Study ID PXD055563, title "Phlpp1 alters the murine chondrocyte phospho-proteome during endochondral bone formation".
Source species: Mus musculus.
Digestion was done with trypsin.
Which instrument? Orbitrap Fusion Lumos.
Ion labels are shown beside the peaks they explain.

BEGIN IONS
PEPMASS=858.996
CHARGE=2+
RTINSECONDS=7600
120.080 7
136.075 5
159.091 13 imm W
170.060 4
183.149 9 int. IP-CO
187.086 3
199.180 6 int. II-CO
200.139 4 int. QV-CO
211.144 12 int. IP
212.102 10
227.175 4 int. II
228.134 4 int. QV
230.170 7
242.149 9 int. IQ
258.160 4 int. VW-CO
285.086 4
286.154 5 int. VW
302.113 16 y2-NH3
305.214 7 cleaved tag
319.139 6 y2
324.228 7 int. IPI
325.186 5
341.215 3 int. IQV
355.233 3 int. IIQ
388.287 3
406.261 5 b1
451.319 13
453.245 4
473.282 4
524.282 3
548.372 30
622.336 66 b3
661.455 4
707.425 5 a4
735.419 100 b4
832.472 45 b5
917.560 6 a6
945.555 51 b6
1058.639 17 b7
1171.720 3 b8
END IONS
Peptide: (tmtpro)-TTDIPIIIQVWN
Match probability: 0.99
Could also be: none in contention
PTMs: a TMTpro tag on the N-terminus
Chemical formula: C74[13C]7H130N16[15N]2O22
Share of listed intensity explained: 80%
Cleavages seen: 8 of 11
Source protein: Calpain-6 (Capn6, O35646)
Taxon: Mus musculus
Peptide ends: one end was not made by the enzyme
Order taken from the database: T2-D3, Q9-V10, W11-N12